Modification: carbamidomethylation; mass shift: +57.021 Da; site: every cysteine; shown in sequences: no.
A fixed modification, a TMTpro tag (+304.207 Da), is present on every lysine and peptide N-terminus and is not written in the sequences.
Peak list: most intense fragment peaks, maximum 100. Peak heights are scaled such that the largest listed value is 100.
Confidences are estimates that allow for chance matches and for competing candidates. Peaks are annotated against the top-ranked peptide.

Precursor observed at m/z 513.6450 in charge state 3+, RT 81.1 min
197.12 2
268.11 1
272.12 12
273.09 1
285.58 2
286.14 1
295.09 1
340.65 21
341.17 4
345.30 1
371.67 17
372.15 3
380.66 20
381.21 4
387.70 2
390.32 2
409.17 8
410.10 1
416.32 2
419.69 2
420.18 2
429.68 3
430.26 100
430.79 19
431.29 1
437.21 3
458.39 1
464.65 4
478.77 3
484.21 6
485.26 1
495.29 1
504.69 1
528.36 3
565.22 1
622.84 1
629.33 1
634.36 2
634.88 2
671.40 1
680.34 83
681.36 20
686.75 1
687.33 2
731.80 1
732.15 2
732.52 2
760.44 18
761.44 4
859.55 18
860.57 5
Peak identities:
m/z 272.12: y2 +PR
m/z 484.21: y4 +PD
m/z 680.34: y6 +PV
m/z 340.65: y6++
m/z 760.44: b5
m/z 859.55: b6 +V
m/z 430.26: b6++
m/z 478.77: b7++ +P
m/z 528.36: b8++ +V
m/z 732.52: a5
m/z 485.26: y4 M+1
m/z 681.36: y6 M+1
m/z 860.57: b6 M+1
Sequence: ALLSAVPVPDPR [0.90]
Elemental formula: C64[13C]7H120N16[15N]2O19; Intensity explained: 70%; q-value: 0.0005; Residues the ladder does not order: A1-A5, P9-D10, P11-R12

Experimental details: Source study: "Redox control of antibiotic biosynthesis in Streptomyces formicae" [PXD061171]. The material is from Streptomyces formicae. Experimental condition: material: whole-cell biomass; medium: SFM agar; time: 5 days growth. Enzyme used for proteolysis: trypsin. Which instrument and fragmentation? Orbitrap Eclipse and CID. Fragment masses are of low resolution, good to about 0.5 m/z.